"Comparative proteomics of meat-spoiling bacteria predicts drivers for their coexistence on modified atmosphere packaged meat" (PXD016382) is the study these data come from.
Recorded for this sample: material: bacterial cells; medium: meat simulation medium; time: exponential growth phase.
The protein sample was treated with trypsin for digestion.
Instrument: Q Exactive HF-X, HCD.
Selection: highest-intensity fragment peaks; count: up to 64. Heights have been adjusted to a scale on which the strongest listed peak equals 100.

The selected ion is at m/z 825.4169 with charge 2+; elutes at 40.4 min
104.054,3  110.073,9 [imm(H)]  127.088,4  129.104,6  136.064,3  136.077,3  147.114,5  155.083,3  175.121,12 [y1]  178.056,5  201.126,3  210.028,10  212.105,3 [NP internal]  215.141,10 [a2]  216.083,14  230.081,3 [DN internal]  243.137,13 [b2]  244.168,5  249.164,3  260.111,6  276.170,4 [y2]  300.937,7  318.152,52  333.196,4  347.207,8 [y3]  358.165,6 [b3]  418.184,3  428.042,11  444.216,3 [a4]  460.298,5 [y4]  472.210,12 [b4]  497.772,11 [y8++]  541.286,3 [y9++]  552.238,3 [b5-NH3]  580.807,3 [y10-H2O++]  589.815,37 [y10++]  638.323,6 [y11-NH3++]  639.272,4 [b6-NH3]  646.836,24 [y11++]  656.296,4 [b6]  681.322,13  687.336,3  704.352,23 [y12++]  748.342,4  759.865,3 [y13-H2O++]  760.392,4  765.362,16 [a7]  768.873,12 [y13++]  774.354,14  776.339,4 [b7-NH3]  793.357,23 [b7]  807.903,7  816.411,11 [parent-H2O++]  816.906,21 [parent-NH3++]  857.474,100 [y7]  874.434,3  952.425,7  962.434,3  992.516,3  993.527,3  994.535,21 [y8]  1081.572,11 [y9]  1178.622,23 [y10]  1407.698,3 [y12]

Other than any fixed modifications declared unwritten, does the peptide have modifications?
No, nothing to report.

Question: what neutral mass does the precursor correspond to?
Mass (neutral) 1648.819 Da, computed as (m/z − 1.00728) × 2.

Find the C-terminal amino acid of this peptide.
Arginine (R).

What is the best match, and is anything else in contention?
IEDNPSHPNWLATR (0.99)